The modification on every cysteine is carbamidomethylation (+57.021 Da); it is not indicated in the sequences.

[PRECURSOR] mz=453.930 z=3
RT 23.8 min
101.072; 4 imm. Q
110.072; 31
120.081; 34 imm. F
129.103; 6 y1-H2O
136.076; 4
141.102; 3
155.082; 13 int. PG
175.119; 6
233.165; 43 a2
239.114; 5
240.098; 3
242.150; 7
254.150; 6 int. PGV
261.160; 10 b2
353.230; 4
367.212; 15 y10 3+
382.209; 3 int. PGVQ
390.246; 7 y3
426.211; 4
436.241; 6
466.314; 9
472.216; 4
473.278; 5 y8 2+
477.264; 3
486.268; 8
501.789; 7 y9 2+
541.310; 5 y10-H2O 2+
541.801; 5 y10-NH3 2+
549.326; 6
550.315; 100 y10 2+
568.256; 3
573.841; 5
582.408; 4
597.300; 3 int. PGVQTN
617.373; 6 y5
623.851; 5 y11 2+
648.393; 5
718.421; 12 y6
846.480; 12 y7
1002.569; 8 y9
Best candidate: IFPGVQTNISRK (very strong)
PTMs: none | Formula: C61H102N18O17 | Bonds covered: 8 of 11 | Organism: Homo sapiens | Residues the ladder does not order: N8-I9, S10-K12

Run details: Origin (species): Homo sapiens. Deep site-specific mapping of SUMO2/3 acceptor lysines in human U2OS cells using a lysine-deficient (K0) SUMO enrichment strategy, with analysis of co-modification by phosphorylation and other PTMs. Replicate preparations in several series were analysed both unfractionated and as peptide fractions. Protein digestion was performed with trypsin. The data were collected using HCD fragmentation.